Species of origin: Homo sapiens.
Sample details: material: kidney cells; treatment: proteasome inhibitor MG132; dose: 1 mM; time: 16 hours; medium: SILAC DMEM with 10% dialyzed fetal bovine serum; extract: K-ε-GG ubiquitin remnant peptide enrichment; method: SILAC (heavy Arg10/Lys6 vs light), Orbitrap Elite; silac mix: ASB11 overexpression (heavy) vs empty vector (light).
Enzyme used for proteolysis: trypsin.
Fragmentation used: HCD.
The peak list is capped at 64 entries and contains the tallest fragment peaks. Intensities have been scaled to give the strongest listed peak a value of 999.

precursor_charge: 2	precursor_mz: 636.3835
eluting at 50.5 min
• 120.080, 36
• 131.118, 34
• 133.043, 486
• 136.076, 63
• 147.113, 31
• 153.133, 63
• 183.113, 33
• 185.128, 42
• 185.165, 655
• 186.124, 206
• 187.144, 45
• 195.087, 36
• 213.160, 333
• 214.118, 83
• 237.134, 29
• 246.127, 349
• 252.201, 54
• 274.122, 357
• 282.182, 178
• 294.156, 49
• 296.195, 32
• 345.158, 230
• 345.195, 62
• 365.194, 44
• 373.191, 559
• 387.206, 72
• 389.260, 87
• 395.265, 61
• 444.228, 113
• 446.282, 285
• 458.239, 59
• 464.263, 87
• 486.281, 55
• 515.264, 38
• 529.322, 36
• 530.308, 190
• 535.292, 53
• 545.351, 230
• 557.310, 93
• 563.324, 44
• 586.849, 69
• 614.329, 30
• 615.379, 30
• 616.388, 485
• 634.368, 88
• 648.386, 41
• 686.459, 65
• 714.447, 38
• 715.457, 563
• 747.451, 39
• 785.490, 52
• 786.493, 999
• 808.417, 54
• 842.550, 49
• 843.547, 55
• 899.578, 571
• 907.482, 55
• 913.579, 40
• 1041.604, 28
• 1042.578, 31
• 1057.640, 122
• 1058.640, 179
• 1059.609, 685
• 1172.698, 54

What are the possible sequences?
VLC[Carbamidomethyl]LAVAVGHVK[Label:13C(6)] (confidence 99%)

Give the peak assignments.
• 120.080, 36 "?"
• 131.118, 34 "?"
• 133.043, 486 "imm(C(cam))"
• 136.076, 63 "?"
• 147.113, 31 "?"
• 153.133, 63 "y1"
• 183.113, 33 "?"
• 185.128, 42 "internal-LA"
• 185.165, 655 "a2"
• 186.124, 206 "?"
• 187.144, 45 "?"
• 195.087, 36 "internal-GH"
• 213.160, 333 "b2"
• 214.118, 83 "?"
• 237.134, 29 "internal-HV"
• 246.127, 349 "internal-LC[Carbamidomethyl]-CO"
• 252.201, 54 "y2"
• 274.122, 357 "internal-LC[Carbamidomethyl]"
• 282.182, 178 "?"
• 294.156, 49 "internal-VGH"
• 296.195, 32 "?"
• 345.158, 230 "internal-C[Carbamidomethyl]LA"
• 345.195, 62 "a3"
• 365.194, 44 "internal-AVGH"
• 373.191, 559 "b3"
• 387.206, 72 "internal-LC[Carbamidomethyl]L"
• 389.260, 87 "y3"
• 395.265, 61 "?"
• 444.228, 113 "internal-C[Carbamidomethyl]LAV"
• 446.282, 285 "y4"
• 458.239, 59 "internal-LC[Carbamidomethyl]LA"
• 464.263, 87 "?"
• 486.281, 55 "?"
• 515.264, 38 "?"
• 529.322, 36 "a5"
• 530.308, 190 "y10++"
• 535.292, 53 "?"
• 545.351, 230 "y5"
• 557.310, 93 "b5"
• 563.324, 44 "?"
• 586.849, 69 "y11++"
• 614.329, 30 "?"
• 615.379, 30 "?"
• 616.388, 485 "y6"
• 634.368, 88 "?"
• 648.386, 41 "?"
• 686.459, 65 "?"
• 714.447, 38 "?"
• 715.457, 563 "y7"
• 747.451, 39 "?"
• 785.490, 52 "?"
• 786.493, 999 "y8"
• 808.417, 54 "?"
• 842.550, 49 "?"
• 843.547, 55 "?"
• 899.578, 571 "y9"
• 907.482, 55 "?"
• 913.579, 40 "?"
• 1041.604, 28 "?"
• 1042.578, 31 "y10-NH3"
• 1057.640, 122 "?"
• 1058.640, 179 "?"
• 1059.609, 685 "y10"
• 1172.698, 54 "y11"